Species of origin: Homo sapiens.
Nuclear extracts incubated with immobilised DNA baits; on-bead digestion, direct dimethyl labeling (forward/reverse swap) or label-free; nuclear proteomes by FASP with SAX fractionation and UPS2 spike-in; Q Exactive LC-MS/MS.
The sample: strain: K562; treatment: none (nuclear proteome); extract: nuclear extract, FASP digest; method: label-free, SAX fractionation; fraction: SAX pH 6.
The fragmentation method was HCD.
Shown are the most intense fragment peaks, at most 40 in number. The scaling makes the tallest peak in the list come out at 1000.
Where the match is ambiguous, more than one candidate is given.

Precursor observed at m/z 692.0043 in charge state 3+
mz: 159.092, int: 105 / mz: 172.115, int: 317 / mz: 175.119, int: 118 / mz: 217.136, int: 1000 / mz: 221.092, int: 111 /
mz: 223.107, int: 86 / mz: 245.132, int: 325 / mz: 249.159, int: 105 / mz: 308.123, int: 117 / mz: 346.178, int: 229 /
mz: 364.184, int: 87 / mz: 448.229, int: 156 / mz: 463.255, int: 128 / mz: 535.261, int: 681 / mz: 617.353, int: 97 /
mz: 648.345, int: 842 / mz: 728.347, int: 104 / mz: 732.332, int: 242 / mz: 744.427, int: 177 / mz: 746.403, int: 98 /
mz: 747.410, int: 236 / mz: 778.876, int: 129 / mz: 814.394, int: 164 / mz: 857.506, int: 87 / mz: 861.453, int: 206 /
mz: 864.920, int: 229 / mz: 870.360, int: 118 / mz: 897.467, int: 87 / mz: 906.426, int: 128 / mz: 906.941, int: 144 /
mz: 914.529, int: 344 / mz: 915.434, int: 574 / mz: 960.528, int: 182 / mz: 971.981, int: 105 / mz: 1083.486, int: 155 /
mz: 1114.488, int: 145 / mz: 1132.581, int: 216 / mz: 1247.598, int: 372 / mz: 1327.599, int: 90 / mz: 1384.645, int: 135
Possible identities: {"MLTTATAHDGDVNVISWSR": "confident, 99%"}
Theoretical neutral mass: 2072.9949 Da | Protein match: Glutamate-rich WD repeat-containing protein 1 (GRWD1, Q9BQ67) | Taxon: Homo sapiens | Order taken from the database: G10-D11
Peak annotations:
  175.119 y(1)
  448.229 y(3)
  535.261 y(4)
  648.345 y(5)
  747.410 y(6)
  861.453 y(7)
  960.528 y(8)
  1132.581 y(10)
  1247.598 y(11)
  1384.645 y(12)
  728.347 y(13)^2
  778.876 y(14)^2
  814.394 y(15)^2
  864.920 y(16)^2
  915.434 y(17)^2
  971.981 y(18)^2
  245.132 b(2)
  346.178 b(3)
  1114.488 b(11)
  1327.599 b(13)
  906.941 b(17)^2
  906.426 y(17)-H2O^2
  217.136 a(2)
  159.092 Imm-W